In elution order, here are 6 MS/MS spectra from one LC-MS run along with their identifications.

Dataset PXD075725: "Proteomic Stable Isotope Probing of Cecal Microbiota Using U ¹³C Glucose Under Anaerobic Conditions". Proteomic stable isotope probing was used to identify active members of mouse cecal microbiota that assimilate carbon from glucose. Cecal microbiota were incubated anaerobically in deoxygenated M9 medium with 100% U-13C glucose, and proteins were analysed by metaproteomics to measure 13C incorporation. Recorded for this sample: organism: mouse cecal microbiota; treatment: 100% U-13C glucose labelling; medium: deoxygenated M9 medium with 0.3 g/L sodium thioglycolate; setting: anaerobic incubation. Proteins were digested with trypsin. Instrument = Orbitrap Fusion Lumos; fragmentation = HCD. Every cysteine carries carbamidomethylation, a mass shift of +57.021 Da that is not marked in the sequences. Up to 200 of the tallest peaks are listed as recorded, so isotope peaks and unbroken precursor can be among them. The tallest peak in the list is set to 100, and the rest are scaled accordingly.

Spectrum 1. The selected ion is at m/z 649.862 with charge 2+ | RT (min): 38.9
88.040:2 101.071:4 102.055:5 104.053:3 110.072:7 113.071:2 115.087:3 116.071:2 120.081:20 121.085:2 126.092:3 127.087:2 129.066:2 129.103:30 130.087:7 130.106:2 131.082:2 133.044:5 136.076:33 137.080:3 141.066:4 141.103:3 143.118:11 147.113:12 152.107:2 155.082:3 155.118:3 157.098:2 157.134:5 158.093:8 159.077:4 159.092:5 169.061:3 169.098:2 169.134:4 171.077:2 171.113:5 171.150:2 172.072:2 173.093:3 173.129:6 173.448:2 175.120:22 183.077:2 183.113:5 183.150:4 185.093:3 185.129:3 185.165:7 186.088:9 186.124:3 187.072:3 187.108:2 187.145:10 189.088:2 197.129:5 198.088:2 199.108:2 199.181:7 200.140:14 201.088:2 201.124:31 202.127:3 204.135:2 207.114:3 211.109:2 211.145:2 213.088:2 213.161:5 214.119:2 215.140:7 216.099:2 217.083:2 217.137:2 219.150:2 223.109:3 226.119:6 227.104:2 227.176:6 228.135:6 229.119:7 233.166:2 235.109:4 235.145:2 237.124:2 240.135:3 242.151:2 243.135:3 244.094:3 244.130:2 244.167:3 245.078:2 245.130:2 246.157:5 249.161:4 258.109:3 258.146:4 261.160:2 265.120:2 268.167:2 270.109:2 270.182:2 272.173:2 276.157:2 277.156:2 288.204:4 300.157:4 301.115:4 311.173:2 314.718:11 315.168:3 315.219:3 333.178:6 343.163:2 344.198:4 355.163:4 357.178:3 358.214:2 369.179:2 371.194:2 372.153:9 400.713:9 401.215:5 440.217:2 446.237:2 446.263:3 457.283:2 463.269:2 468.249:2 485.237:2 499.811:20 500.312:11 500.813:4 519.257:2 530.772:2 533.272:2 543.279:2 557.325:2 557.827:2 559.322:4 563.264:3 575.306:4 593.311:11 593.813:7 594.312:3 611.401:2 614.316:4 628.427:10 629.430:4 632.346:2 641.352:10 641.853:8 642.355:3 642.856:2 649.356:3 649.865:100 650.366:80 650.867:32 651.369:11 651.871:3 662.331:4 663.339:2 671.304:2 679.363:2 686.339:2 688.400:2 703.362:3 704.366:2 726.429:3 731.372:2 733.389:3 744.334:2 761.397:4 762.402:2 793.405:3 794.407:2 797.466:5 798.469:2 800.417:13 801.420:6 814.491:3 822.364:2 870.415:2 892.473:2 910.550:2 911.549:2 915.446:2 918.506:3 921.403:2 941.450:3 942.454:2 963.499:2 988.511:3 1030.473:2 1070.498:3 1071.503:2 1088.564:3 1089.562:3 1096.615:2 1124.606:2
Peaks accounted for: 175.12 is y1+ +R; 628.43 is y5+; 814.49 is y7+ +AD; 499.81 is y9++ +AL; 557.33 is y10++ +D; 186.09 is b2+ +NA; 301.12 is b3+ +D; 372.15 is b4+ +A; 485.24 is b5+ +L; 671.30 is b7+ +AD; 1124.61 is b11+; 611.40 is y5-NH3+; 726.43 is y6-NH3+; 797.47 is y7-NH3+; 910.55 is y8-NH3+; 1096.62 is y10-NH3+; 169.06 is b2-NH3+; 158.09 is a2+; 641.35 is precursor-NH3++; 649.87 is precursor++; 88.04 is immonium D; 500.31 is y9++ 13C; 500.81 is y9++ 13C2; 557.83 is y10++ 13C; 629.43 is y5+ 13C; 641.85 is precursor-NH3++ 13C; 642.36 is precursor-NH3++ 13C2; 642.86 is precursor-NH3++ 13C3; 650.37 is precursor++ 13C; 650.87 is precursor++ 13C2; 651.37 is precursor++ 13C3; 798.47 is y7-NH3+ 13C; 911.55 is y8-NH3+ 13C
Putative peptide: NADALADALIRR
Assignment confidence: confident

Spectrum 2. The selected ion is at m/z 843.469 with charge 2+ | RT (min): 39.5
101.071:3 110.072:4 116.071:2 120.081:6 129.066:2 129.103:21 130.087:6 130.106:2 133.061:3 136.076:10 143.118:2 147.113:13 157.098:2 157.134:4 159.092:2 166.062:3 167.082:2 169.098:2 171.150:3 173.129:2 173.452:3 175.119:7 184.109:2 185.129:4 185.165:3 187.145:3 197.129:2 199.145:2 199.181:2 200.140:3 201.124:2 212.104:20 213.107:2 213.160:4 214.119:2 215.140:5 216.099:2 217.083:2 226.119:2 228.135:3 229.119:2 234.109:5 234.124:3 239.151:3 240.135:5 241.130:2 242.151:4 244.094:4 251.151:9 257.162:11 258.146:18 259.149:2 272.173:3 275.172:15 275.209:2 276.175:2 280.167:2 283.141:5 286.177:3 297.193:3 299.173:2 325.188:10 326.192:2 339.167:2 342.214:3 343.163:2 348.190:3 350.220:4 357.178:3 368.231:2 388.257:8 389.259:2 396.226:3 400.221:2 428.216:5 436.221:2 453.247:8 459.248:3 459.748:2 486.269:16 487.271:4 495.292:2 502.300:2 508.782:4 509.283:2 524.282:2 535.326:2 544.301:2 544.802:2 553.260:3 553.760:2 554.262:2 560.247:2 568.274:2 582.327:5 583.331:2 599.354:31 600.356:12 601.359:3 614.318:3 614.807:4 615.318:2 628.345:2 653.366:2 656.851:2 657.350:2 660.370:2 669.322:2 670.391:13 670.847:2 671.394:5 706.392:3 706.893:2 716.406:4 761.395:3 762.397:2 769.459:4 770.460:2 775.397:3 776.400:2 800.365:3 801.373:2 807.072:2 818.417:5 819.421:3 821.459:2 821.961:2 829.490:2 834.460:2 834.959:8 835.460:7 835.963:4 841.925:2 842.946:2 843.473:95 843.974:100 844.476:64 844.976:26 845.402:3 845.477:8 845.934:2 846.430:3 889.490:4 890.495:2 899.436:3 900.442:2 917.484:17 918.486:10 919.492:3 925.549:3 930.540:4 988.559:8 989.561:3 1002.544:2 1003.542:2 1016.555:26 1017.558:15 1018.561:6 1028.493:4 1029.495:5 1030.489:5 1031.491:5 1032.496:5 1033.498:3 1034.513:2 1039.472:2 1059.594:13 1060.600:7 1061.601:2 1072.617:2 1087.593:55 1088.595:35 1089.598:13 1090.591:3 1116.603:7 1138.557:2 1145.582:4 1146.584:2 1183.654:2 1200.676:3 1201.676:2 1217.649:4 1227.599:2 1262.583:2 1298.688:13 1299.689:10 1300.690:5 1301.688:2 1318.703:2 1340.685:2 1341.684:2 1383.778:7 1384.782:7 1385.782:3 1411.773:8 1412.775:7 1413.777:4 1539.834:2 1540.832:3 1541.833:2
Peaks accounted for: 147.11 is y1+ +K; 275.17 is y2+ +Q; 388.26 is y3+ +I; 502.30 is y4+ +N; 599.35 is y5+ +P; 670.39 is y6+ +A; 769.46 is y7+ +V; 925.55 is y9+ +GV; 1072.62 is y10+ +F; 1200.68 is y11+ +Q; 486.27 is b4+; 761.40 is b6+ +QF; 818.42 is b7+ +G; 917.48 is b8+ +V; 459.25 is b8++; 1016.56 is b9+ +V; 508.78 is b9++; 1087.59 is b10+ +A; 544.30 is b10++; 1298.69 is b12+ +PN; 1411.77 is b13+ +I; 706.39 is b13++; 1539.83 is b14+ +Q; 129.10 is y1-H2O+; 130.09 is y1-NH3+; 257.16 is y2-H2O+; 258.15 is y2-NH3+; 582.33 is y5-NH3+; 653.37 is y6-NH3+; 1183.65 is y11-NH3+; 241.13 is b2-NH3+; 889.49 is a8+; 988.56 is a9+; 1059.59 is a10+; 1383.78 is a13+; 834.46 is precursor-H2O++; 834.96 is precursor-NH3++; 843.47 is precursor++; 157.10 is internal-GV; 169.10 is internal-AP; 171.15 is internal-VV-CO; 184.11 is internal-PN-CO; 199.15 is internal-VV; 200.14 is internal-NI-CO; 201.12 is internal-ID-CO; 212.10 is internal-PN; 216.10 is internal-DQ-CO; 228.14 is internal-NI; 229.12 is internal-ID; 242.15 is internal-IQ; 244.09 is internal-DQ; 283.14 is internal-APN; 325.19 is internal-PNI; 357.18 is internal-IDQ; 396.23 is internal-APNI; 453.25 is internal-PNIQ; 101.07 is immonium Q; 120.08 is immonium F; 130.11 is y1-H2O+ 13C; 213.11 is internal-PN 13C; 259.15 is y2-NH3+ 13C; 276.18 is y2+ 13C; 326.19 is internal-PNI 13C; 389.26 is y3+ 13C; 459.75 is b8++ 13C; 487.27 is b4+ 13C; 509.28 is b9++ 13C; 544.80 is b10++ 13C; 583.33 is y5-NH3+ 13C; 600.36 is y5+ 13C; 601.36 is y5+ 13C2; 671.39 is y6+ 13C; 706.89 is b13++ 13C; 762.40 is b6+ 13C; 770.46 is y7+ 13C; 819.42 is b7+ 13C; 835.46 is precursor-NH3++ 13C; 835.96 is precursor-NH3++ 13C2; 843.97 is precursor++ 13C; 844.48 is precursor++ 13C2; 844.98 is precursor++ 13C3; 890.50 is a8+ 13C; 918.49 is b8+ 13C; 919.49 is b8+ 13C2; 989.56 is a9+ 13C; 1017.56 is b9+ 13C; 1018.56 is b9+ 13C2; 1060.60 is a10+ 13C; 1061.60 is a10+ 13C2; 1088.60 is b10+ 13C; 1089.60 is b10+ 13C2; 1201.68 is y11+ 13C; 1299.69 is b12+ 13C; 1300.69 is b12+ 13C2; 1301.69 is b12+ 13C3; 1384.78 is a13+ 13C; 1385.78 is a13+ 13C2; 1412.78 is b13+ 13C; 1413.78 is b13+ 13C2; 1540.83 is b14+ 13C; 1541.83 is b14+ 13C2
Putative peptide: TRIDQFGVVAPNIQK
Assignment confidence: confident

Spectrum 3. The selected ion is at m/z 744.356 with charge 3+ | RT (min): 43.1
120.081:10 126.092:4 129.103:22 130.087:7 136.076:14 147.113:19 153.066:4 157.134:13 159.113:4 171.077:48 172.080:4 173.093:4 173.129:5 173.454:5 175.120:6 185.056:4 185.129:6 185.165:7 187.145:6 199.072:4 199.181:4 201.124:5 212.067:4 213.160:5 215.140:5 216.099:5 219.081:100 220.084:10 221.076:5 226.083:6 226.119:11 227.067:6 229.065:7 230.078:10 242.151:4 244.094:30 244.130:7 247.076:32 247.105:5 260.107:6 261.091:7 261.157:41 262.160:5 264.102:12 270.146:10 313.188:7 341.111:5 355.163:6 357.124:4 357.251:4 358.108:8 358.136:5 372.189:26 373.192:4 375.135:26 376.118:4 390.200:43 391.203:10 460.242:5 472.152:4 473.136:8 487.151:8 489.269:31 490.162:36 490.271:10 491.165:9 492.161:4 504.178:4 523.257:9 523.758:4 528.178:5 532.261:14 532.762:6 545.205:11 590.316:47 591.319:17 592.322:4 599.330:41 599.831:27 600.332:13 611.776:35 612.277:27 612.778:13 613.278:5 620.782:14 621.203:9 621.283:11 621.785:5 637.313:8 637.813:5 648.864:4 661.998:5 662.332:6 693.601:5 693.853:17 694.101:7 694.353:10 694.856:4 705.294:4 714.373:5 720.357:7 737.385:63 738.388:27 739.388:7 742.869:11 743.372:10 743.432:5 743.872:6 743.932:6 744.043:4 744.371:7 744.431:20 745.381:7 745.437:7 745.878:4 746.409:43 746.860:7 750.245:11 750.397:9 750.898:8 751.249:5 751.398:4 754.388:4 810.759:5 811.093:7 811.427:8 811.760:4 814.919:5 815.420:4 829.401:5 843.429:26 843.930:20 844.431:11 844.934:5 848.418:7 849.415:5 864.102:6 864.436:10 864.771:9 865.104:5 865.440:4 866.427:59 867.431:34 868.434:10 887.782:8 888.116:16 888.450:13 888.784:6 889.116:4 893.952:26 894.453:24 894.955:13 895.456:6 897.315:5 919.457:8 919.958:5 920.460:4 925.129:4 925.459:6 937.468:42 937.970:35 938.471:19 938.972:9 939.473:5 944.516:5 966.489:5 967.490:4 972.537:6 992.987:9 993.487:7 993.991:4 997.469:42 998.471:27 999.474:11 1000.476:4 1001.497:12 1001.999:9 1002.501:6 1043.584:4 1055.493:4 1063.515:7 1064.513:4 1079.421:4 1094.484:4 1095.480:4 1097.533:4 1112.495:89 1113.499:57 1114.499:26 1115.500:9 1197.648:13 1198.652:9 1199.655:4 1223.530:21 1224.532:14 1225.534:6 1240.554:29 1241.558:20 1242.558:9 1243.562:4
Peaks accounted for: 175.12 is y1+ +R; 523.26 is y8++; 637.31 is y10++ +LD; 693.85 is y11++ +I; 750.40 is y12++ +L; 814.92 is y13++ +E; 843.43 is y14++ +G; 893.95 is y15++ +T; 937.47 is y16++ +S; 1001.50 is y17++ +Q; 230.08 is b2+ +DN; 358.14 is b3+ +Q; 992.99 is y17-NH3++; 212.07 is b2-H2O+; 341.11 is b3-NH3+; 523.76 is y8++ 13C; 637.81 is y10++ 13C; 694.35 is y11++ 13C; 694.86 is y11++ 13C2; 750.90 is y12++ 13C; 751.40 is y12++ 13C2; 815.42 is y13++ 13C; 843.93 is y14++ 13C; 844.43 is y14++ 13C2; 844.93 is y14++ 13C3; 894.45 is y15++ 13C; 894.96 is y15++ 13C2; 895.46 is y15++ 13C3; 937.97 is y16++ 13C; 938.47 is y16++ 13C2; 938.97 is y16++ 13C3; 993.49 is y17-NH3++ 13C; 993.99 is y17-NH3++ 13C2; 1002.00 is y17++ 13C; 1002.50 is y17++ 13C2
Putative peptide: DNQSTGELILDNNDLERER
Assignment confidence: fairly confident
Likely interfering peptide: DMQDMEFTVENK (2+), giving 147.11 is y1+; 247.08 is b2+; 261.16 is y2+; 375.14 is b3+; 390.20 is y3+; 489.27 is y4+; 490.16 is b4+; 590.32 is y5+; 621.20 is b5+; 737.39 is y6+; 750.25 is b6+; 866.43 is y7+; 897.32 is b7+; 997.47 is y8+; 1112.50 is y9+; 1240.55 is y10+

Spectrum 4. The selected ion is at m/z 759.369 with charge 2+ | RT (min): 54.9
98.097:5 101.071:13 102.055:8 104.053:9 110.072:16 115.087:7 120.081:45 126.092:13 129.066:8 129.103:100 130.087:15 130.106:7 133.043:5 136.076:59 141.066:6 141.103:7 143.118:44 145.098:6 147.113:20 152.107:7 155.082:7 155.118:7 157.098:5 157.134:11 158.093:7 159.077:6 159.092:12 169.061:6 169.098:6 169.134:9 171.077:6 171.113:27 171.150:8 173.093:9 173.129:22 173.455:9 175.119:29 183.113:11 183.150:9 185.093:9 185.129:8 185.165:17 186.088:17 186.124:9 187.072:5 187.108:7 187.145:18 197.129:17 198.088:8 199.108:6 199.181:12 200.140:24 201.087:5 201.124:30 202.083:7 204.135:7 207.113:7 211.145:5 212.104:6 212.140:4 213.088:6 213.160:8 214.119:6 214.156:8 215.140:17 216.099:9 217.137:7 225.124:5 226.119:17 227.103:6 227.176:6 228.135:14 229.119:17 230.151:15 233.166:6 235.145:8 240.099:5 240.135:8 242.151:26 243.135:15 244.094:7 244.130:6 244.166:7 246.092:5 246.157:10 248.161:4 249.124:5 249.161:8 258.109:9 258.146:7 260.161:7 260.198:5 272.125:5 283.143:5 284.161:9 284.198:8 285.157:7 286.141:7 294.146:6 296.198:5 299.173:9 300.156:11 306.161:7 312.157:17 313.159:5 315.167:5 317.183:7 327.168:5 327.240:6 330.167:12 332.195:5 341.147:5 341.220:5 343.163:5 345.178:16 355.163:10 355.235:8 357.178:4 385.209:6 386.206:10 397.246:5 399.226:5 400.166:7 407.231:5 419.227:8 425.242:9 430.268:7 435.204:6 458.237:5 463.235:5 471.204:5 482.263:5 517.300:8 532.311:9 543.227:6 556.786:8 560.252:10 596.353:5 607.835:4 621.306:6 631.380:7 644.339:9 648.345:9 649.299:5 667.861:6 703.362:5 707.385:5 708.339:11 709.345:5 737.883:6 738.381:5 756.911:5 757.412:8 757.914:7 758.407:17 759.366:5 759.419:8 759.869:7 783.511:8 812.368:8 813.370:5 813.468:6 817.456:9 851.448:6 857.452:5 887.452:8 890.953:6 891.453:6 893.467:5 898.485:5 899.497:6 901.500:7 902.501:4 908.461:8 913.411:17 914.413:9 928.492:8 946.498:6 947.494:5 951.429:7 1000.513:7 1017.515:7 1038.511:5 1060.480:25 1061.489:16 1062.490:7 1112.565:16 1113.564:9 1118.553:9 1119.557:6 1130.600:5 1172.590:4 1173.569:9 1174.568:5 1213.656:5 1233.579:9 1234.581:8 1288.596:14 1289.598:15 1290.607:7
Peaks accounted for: 175.12 is y1+ +R; 306.16 is y2+ +M; 435.20 is y3+ +E; 649.30 is y5+ +VD; 812.37 is y6+ +Y; 913.41 is y7+ +T; 1060.48 is y8+ +F; 1173.57 is y9+ +I; 1288.60 is y10+ +D; 230.15 is b2+ +TK; 345.18 is b3+ +D; 158.09 is y1-NH3+; 212.14 is b2-H2O+; 327.17 is b3-H2O+; 317.18 is a3+; 102.06 is immonium E; 104.05 is immonium M; 120.08 is immonium F; 136.08 is immonium Y; 813.37 is y6+ 13C; 914.41 is y7+ 13C; 1061.49 is y8+ 13C; 1062.49 is y8+ 13C2; 1174.57 is y9+ 13C; 1289.60 is y10+ 13C; 1290.61 is y10+ 13C2
Putative peptide: TKDIFTYVDEMR
Assignment confidence: confident

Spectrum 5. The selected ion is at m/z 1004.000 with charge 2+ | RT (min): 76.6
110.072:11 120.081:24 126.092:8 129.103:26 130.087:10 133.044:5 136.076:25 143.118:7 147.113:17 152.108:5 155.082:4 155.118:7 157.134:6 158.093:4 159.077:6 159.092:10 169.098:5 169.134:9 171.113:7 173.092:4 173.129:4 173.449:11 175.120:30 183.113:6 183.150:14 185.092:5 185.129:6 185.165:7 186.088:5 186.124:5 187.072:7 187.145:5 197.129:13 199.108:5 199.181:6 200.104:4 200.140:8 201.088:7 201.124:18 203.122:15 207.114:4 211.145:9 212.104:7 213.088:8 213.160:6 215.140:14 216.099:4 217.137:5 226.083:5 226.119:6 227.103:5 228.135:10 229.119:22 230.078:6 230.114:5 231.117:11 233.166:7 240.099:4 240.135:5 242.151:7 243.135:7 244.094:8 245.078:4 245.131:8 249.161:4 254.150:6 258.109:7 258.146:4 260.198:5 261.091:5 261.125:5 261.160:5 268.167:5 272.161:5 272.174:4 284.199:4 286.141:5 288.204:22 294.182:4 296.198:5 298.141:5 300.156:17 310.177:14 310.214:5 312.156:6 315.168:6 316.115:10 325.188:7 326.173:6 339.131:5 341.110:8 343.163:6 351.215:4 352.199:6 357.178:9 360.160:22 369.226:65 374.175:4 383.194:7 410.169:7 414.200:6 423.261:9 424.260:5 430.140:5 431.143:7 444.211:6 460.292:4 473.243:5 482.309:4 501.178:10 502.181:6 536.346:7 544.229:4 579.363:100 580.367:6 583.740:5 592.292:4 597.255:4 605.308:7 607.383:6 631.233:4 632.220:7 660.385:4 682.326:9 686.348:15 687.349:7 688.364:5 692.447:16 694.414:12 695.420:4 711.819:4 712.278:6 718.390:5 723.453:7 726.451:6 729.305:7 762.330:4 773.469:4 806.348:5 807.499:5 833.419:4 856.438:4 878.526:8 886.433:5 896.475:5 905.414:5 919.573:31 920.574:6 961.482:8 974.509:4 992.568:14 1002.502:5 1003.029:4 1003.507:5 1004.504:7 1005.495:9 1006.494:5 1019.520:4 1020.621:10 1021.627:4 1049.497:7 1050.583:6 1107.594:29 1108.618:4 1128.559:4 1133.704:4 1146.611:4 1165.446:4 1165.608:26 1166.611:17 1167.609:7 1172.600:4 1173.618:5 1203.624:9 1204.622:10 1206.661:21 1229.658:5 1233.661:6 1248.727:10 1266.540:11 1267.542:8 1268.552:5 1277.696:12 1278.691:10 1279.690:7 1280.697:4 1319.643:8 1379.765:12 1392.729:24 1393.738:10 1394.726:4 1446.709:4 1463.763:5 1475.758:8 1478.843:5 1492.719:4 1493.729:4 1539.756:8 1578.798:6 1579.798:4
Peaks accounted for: 147.11 is y1+ +K; 310.18 is y2+ +Y; 423.26 is y3+ +L; 536.35 is y4+ +L; 607.38 is y5+ +A; 694.41 is y6+ +S; 807.50 is y7+ +I; 1050.58 is y9+ +NE; 1165.61 is y10+ +D; 1392.73 is y12+ +NI; 1463.76 is y13+ +A; 1578.80 is y14+ +D; 229.12 is b2+ +ID; 300.16 is b3+ +A; 544.23 is b5+ +ED; 729.31 is b7+ +AN; 129.10 is y1-H2O+; 130.09 is y1-NH3+; 688.36 is y12-NH3++; 597.26 is b6-H2O+; 712.28 is b7-NH3+; 201.12 is a2+; 272.16 is a3+; 136.08 is immonium Y; 424.26 is y3+ 13C; 695.42 is y6+ 13C; 1166.61 is y10+ 13C; 1167.61 is y10+ 13C2; 1393.74 is y12+ 13C; 1579.80 is y14+ 13C
Putative peptide: IDAEDANIDNEISALLYK
Assignment confidence: confident

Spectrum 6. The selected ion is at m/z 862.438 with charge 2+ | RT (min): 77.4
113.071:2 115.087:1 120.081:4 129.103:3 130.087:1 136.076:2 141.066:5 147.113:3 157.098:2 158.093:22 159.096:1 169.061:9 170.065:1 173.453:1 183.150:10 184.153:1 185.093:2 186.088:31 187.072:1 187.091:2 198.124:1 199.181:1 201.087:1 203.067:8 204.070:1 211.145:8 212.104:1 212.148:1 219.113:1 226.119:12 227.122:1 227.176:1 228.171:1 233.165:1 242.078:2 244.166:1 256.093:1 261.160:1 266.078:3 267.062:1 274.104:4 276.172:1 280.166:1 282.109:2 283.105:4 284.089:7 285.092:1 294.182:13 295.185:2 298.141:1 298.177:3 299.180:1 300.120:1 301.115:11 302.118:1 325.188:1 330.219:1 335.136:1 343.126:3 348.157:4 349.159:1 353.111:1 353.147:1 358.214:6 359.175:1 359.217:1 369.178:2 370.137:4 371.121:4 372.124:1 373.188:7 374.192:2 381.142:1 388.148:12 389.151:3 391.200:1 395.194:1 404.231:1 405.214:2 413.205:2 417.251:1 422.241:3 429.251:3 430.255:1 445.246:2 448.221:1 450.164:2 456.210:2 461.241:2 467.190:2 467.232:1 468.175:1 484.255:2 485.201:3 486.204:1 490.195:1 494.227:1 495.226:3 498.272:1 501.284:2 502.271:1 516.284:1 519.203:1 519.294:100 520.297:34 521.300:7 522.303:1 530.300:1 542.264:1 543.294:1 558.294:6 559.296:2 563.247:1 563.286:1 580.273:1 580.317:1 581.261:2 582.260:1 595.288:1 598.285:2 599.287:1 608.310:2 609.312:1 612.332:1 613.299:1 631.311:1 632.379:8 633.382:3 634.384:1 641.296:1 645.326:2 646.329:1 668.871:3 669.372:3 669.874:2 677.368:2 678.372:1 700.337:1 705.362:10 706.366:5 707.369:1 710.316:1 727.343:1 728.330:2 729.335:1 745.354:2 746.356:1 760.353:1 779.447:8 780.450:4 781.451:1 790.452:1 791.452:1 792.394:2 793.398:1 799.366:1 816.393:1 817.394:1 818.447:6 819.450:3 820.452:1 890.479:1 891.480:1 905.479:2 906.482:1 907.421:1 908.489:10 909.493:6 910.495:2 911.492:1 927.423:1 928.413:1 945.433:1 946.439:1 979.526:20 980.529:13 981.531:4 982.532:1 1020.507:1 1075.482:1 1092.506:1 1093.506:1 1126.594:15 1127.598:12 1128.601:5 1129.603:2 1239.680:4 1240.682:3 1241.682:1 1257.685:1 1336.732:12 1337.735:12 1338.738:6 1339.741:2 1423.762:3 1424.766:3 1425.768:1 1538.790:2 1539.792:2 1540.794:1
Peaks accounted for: 147.11 is y1+ +K; 294.18 is y2+ +F; 422.24 is y3+ +Q; 519.29 is y4+ +P; 632.38 is y5+ +I; 779.45 is y6+ +F; 908.49 is y7+ +E; 979.53 is y8+ +A; 1126.59 is y9+ +F; 1239.68 is y10+ +L; 1336.73 is y11+ +P; 668.87 is y11++; 1423.76 is y12+ +S; 1538.79 is y13+ +D; 186.09 is b2+ +NA; 301.12 is b3+ +D; 388.15 is b4+ +S; 485.20 is b5+ +P; 598.29 is b6+ +L; 745.35 is b7+ +F; 816.39 is b8+ +A; 945.43 is b9+ +E; 1092.51 is b10+ +F; 129.10 is y1-H2O+; 130.09 is y1-NH3+; 276.17 is y2-H2O+; 404.23 is y3-H2O+; 405.21 is y3-NH3+; 501.28 is y4-H2O+; 502.27 is y4-NH3+; 890.48 is y7-H2O+; 169.06 is b2-NH3+; 283.11 is b3-H2O+; 284.09 is b3-NH3+; 370.14 is b4-H2O+; 371.12 is b4-NH3+; 467.19 is b5-H2O+; 468.18 is b5-NH3+; 580.27 is b6-H2O+; 581.26 is b6-NH3+; 727.34 is b7-H2O+; 728.33 is b7-NH3+; 799.37 is b8-NH3+; 927.42 is b9-H2O+; 928.41 is b9-NH3+; 1075.48 is b10-NH3+; 158.09 is a2+; 157.10 is internal-SP-CO; 183.15 is internal-PL-CO; 185.09 is internal-SP; 187.07 is internal-AD; 198.12 is internal-PQ-CO; 201.09 is internal-AE; 203.07 is internal-DS; 211.15 is internal-PL; 219.11 is internal-FA; 226.12 is internal-PQ; 233.17 is internal-LF-CO; 256.09 is internal-ADS-H2O; 261.16 is internal-LF; 274.10 is internal-ADS; 280.17 is internal-SPL-H2O; 282.11 is internal-DSP-H2O; 298.18 is internal-SPL; 300.12 is internal-DSP; 348.16 is internal-FAE; 358.21 is internal-PLF; 373.19 is internal-PQF; 413.21 is internal-DSPL; 429.25 is internal-PLFA; 445.25 is internal-SPLF; 461.24 is internal-LFAE; 495.23 is internal-FAEF; 558.29 is internal-PLFAE; 705.36 is internal-PLFAEF; 120.08 is immonium F; 159.10 is a2+ 13C; 170.07 is b2-NH3+ 13C; 184.15 is internal-PL-CO 13C; 187.09 is b2+ 13C; 204.07 is internal-DS 13C; 212.15 is internal-PL 13C; 227.12 is internal-PQ 13C; 285.09 is b3-NH3+ 13C; 295.19 is y2+ 13C; 299.18 is internal-SPL 13C; 302.12 is b3+ 13C; 349.16 is internal-FAE 13C; 359.22 is internal-PLF 13C; 372.12 is b4-NH3+ 13C; 374.19 is internal-PQF 13C; 389.15 is b4+ 13C; 430.26 is internal-PLFA 13C; 486.20 is b5+ 13C; 520.30 is y4+ 13C; 521.30 is y4+ 13C2; 522.30 is y4+ 13C3; 559.30 is internal-PLFAE 13C; 582.26 is b6-NH3+ 13C; 599.29 is b6+ 13C; 633.38 is y5+ 13C; 634.38 is y5+ 13C2; 669.37 is y11++ 13C; 669.87 is y11++ 13C2; 706.37 is internal-PLFAEF 13C; 707.37 is internal-PLFAEF 13C2; 729.34 is b7-NH3+ 13C; 746.36 is b7+ 13C; 780.45 is y6+ 13C; 781.45 is y6+ 13C2; 891.48 is y7-H2O+ 13C; 909.49 is y7+ 13C; 910.50 is y7+ 13C2; 911.49 is y7+ 13C3; 946.44 is b9+ 13C; 980.53 is y8+ 13C; 981.53 is y8+ 13C2; 982.53 is y8+ 13C3; 1093.51 is b10+ 13C; 1127.60 is y9+ 13C; 1128.60 is y9+ 13C2; 1129.60 is y9+ 13C3; 1240.68 is y10+ 13C; 1241.68 is y10+ 13C2; 1337.74 is y11+ 13C; 1338.74 is y11+ 13C2; 1339.74 is y11+ 13C3; 1424.77 is y12+ 13C; 1425.77 is y12+ 13C2; 1539.79 is y13+ 13C; 1540.79 is y13+ 13C2
Putative peptide: NADSPLFAEFIPQFK
Assignment confidence: confident